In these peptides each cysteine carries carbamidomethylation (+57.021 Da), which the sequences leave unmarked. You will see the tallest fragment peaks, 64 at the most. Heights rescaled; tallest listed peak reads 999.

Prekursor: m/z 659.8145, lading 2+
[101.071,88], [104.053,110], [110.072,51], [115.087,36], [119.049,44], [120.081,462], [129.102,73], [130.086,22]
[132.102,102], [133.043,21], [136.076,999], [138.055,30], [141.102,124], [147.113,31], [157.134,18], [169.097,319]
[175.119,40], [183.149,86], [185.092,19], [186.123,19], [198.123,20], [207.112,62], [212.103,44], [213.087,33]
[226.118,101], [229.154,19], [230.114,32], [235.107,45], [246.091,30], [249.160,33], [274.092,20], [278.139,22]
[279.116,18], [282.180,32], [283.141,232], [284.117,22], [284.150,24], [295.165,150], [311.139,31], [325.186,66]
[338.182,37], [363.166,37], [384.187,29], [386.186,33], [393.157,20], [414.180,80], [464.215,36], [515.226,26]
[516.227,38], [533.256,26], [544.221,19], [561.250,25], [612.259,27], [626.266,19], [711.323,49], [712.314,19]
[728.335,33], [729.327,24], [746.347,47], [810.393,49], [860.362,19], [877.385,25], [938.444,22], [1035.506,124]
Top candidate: YAQTPANMFYI
Probability correct: 90%
Molecular formula: C62H87N13O17S | Theoretical neutral mass: 1317.6064 Da | Intensity explained: 71% | Backbone bonds with an ion: 7 of 10 | Source protein: Non-secretory ribonuclease (RNASE2, P10153) | Neutral mass: 1317.614 Da | Cleavage: one end was not made by the enzyme | Order not fixed by the main ion series: Y1-A2, P5-N7
Matched peaks: 136.08 (imm Y) | 120.08 (imm F) | 169.10 (PA internal) | 283.14 (PAN internal) | 295.17 (y2) | 141.10 (PA-CO internal) | 104.05 (imm M) | 132.10 (y1) | 101.07 (imm Q) | 414.18 (PANM internal) | 207.11 (a2) | 746.35 (b7) | 235.11 (b2) | 212.10 (QT-H2O internal) | 363.17 (b3) | 464.22 (b4) | 728.34 (b7-H2O) | 230.11 (QT internal) | 311.14 (FY internal) | 246.09 (NM internal) | 384.19 (TPAN internal) | 877.39 (b8) | 561.25 (PANMF internal) | 729.33 (b7-NH3) | 938.44 (y8-H2O) | 393.16 (NMF internal) | 860.36 (b8-NH3) | 279.12 (MF internal)

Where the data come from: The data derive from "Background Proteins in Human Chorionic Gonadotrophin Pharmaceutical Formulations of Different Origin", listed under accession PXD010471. Species sampled: Homo sapiens. Formulations dissolved in 50 mM TEAB, reduced with DTT, alkylated with iodoacetamide, trypsin-digested overnight; LC-MS/MS on a Q Exactive. Protease used: trypsin. Peptides were fragmented with HCD and the spectra were recorded on Q Exactive.